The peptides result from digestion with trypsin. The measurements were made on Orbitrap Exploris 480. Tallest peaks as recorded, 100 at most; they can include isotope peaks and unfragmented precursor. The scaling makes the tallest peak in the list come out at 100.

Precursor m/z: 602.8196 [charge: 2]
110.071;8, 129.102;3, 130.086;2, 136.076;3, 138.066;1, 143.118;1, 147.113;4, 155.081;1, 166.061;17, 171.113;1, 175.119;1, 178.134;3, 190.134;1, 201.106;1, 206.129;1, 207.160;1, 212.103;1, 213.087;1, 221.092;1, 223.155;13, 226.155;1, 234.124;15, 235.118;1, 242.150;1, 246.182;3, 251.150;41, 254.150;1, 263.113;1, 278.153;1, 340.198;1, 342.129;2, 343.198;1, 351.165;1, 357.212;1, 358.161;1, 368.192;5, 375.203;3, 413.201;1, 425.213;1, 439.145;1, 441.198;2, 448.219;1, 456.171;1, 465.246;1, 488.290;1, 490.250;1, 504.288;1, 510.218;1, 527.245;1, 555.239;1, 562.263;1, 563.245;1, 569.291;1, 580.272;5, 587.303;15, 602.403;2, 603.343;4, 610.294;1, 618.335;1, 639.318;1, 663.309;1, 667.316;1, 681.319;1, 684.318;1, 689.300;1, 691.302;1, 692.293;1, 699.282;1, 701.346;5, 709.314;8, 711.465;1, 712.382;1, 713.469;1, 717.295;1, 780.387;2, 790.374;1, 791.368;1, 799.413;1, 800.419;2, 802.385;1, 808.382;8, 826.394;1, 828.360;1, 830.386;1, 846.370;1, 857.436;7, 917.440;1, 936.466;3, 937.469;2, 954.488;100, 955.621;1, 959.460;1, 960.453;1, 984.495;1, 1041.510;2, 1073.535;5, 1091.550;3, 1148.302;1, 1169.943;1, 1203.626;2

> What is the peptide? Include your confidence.
1. LHPGVNPDEVK: 0.99

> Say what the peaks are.
110.071 -> immonium H | 129.102 -> y(1)-18 | 130.086 -> y(1)-17 | 147.113 -> y(1) | 155.081 -> PG internal | 212.103 -> NP internal | 213.087 -> PD internal | 223.155 -> a(2) | 235.118 -> HP internal | 246.182 -> y(2) | 251.150 -> b(2) | 254.150 -> PGV internal | 342.129 -> PDE internal | 357.212 -> y(3)-18 | 368.192 -> PGVN internal | 441.198 -> PDEV internal | 456.171 -> NPDE internal | 465.246 -> PGVNP internal | 490.250 -> y(4) | 504.288 -> b(5) | 569.291 -> y(5)-18 | 580.272 -> PGVNPD internal | 587.303 -> y(5) | 618.335 -> b(6) | 684.318 -> y(6)-17 | 701.346 -> y(6) | 800.419 -> y(7) | 857.436 -> y(8) | 954.488 -> y(9) | 959.460 -> b(9) | 1073.535 -> y(10)-18 | 1091.550 -> y(10)